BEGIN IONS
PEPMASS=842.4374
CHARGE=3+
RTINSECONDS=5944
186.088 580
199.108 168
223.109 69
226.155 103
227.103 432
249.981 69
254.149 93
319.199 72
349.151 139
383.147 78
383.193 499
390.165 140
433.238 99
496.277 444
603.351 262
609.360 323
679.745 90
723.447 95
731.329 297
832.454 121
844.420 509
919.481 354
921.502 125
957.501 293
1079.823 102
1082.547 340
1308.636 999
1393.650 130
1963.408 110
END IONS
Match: [+57.0215]-AGYPGVELIIFPEYSTQGLNTAK (confidence 0.70)
Peak identities: y(12) 1308.636; b(2) 186.088; b(8) 844.420; PGVE internal 383.193; PGVEL internal 496.277; PE internal 227.103; y(9) 919.481; y(10) 1082.547; PGVELI internal 609.360; b(7) 731.329; b(9) 957.501; y(6) 603.351; PE-CO internal 199.108; PEY internal 390.165; b(3) 349.151; y(8) 832.454; y(4) 433.238; PGV internal 254.149; y(3) 319.199

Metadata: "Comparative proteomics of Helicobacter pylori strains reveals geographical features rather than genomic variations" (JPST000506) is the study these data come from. Sample details: organism: Helicobacter pylori. Proteins were digested with trypsin.